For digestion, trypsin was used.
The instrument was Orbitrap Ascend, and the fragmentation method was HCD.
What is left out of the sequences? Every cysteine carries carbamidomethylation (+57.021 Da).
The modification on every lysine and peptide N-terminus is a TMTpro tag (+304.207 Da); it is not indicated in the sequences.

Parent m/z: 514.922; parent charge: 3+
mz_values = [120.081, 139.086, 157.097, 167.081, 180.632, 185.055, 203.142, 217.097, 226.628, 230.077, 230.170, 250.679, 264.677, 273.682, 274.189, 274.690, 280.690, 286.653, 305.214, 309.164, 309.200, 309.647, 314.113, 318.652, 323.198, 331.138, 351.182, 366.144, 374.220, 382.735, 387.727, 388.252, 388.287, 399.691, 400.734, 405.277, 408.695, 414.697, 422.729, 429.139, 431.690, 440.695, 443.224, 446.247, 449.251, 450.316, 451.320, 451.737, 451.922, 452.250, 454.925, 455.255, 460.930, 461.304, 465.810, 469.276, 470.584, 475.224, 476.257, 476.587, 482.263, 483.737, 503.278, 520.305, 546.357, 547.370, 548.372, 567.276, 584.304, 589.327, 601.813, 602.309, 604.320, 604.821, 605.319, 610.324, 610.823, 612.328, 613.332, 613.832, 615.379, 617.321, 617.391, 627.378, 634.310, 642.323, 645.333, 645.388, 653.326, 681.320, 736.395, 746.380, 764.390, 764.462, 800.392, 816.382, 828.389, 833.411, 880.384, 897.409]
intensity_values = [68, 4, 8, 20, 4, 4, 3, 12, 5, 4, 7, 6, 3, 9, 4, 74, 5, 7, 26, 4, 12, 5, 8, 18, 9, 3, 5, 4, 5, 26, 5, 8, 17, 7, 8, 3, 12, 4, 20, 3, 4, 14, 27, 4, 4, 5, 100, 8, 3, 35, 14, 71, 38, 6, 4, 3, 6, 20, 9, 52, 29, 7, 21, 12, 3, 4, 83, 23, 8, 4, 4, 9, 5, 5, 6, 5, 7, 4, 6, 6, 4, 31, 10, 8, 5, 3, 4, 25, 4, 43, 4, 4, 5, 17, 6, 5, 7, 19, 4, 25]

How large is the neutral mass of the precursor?
Evaluating 3 × (m/z − 1.00728) gives 1541.744 Da.

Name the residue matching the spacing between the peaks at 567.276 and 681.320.
Gap: 114.044 | Match: asparagine (N) | Residue mass: 114.043

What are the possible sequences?
M(+15.99)DNFS(+79.97)PK
Probability: 0.99

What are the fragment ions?
451.320 -> y1, 548.372 -> y2, 274.690 -> y2^2+, 120.081 -> F immonium, 681.320 -> b3, 452.250 -> b1, 617.321 -> b3-64, 482.263 -> precursor-98^3+, 305.214 -> intact tag, 382.735 -> y4-98^2+, 897.409 -> b5-98, 567.276 -> b2, 503.278 -> b2-64, 764.462 -> y4-98, 309.200 -> y3-98^2+, 617.391 -> y3-98, 828.389 -> b4, 800.392 -> a4, 764.390 -> b4-64, 653.326 -> a3, 230.077 -> internal DN

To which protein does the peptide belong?
E3 ubiquitin-protein ligase Topors (TOPORS, Q9NS56), residues 77 to 83.

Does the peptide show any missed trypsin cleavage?
The peptide contains none.